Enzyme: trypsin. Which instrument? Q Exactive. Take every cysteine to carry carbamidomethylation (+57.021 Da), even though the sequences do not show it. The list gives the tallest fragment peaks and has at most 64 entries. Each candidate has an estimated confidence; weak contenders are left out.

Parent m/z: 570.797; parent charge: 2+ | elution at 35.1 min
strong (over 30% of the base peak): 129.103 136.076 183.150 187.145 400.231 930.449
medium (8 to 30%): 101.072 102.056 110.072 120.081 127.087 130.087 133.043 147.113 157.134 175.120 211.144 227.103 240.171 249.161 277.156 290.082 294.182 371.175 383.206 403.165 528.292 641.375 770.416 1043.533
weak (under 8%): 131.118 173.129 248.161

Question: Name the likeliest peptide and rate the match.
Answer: PLCELQPGAR (firm, 99%)

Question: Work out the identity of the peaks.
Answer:
ion	m/z
immonium Q	101.072
immonium E	102.056
immonium C(cam)	133.043
y1	175.120
a2	183.150
b2	211.144
CE internal	290.082
b3	371.175
y4-NH3	383.206
y4	400.231
LCE internal	403.165
y5	528.292
y6	641.375
y7	770.416
y8	930.449
y9	1043.533

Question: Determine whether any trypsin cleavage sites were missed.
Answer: No missed cleavages.

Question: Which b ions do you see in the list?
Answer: b2 and b3.